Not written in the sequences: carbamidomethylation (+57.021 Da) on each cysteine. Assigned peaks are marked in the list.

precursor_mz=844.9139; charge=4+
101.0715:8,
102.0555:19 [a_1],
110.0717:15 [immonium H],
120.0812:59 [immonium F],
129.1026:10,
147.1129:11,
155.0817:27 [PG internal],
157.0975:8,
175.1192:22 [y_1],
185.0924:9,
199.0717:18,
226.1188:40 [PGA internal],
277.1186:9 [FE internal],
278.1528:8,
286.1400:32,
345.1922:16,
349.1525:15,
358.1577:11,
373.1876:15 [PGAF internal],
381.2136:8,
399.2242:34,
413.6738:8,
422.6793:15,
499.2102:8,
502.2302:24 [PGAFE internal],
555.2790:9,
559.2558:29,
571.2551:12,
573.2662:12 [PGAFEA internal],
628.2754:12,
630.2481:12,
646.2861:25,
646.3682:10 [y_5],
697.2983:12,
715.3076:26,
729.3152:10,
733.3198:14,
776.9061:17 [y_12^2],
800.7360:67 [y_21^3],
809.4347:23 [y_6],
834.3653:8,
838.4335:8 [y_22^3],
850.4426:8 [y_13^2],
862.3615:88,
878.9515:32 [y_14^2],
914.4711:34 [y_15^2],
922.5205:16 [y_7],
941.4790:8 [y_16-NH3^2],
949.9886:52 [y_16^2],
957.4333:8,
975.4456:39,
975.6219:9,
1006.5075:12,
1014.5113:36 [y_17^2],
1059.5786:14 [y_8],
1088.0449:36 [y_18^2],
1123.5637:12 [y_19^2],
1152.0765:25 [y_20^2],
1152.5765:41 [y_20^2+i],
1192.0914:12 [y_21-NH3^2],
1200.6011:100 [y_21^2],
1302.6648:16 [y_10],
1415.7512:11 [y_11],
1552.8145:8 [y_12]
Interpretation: (ac)-SGTICSSELPGAFEAAGFHLNEHLYNMIIR (strong)
Mods: acetylation on the N-terminus
Calculated mass: 3375.6016 Da
Error: +7.4 ppm
Explained intensity: 60%
Bond coverage: 18 of 29
From protein: Calpain small subunit 1 (CAPNS1, P04632)
Protein positions: 186-215
Organism: Homo sapiens
Precursor neutral mass: 3375.626 Da
Stretches of unproven order: S1-E8, N21-E22, N26-I29

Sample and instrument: The origin of the sample is Homo sapiens. Experimental condition: material: bladder tissue; method: LC-MS/MS, Q Exactive HF. Proteins were cut into peptides with trypsin. Ions fragmented via HCD.